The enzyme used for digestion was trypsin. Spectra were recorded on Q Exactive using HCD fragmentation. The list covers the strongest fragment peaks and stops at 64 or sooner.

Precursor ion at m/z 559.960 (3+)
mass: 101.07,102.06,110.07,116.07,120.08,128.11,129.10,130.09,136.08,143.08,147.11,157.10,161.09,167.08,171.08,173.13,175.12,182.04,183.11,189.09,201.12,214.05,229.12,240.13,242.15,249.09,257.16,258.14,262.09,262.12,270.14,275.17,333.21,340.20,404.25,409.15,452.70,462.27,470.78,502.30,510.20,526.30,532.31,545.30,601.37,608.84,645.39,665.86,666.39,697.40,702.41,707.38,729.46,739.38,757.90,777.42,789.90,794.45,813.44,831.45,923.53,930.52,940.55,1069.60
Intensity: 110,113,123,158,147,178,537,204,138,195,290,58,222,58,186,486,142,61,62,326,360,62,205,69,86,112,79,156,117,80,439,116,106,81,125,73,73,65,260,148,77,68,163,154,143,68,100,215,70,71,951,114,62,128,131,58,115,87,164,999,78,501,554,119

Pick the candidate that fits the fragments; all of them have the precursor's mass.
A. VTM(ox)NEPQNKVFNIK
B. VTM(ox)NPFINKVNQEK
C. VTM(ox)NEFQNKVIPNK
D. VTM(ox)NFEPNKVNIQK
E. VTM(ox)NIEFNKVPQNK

The answer is D. Matched b and y ions stand at 6 for A, 6 for B, 8 for C, 13 for D and 6 for E.

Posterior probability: 0.99
Ions assigned: [(147.11, "y1"), (275.17, "y2"), (502.30, "y4"), (601.37, "y5"), (729.46, "y6"), (940.55, "y8"), (470.78, "y8^2"), (1069.60, "y9"), (608.84, "y10^2"), (665.86, "y11^2"), (739.38, "y12^2"), (789.90, "y13^2"), (201.12, "b2"), (129.10, "y1-H2O"), (130.09, "y1-NH3"), (257.16, "y2-H2O"), (258.14, "y2-NH3"), (923.53, "y8-NH3"), (462.27, "y8-NH3^2"), (526.30, "y9-H2O^2"), (707.38, "y12-CH4SO^2"), (757.90, "y13-CH4SO^2"), (183.11, "b2-H2O"), (173.13, "a2"), (340.20, "int PNK"), (409.15, "int M(ox)NF"), (510.20, "int TM(ox)NF"), (666.39, "int PNKVNI"), (101.07, "imm. Q"), (102.06, "imm. E"), (120.08, "imm. F")]
Another precursor seems to contribute: STVEGIQASVK [z=2] - b2 189.09, y3 333.21, y4 404.25, y5 532.31, y6 645.39, y7 702.41, y8 831.45, y9 930.52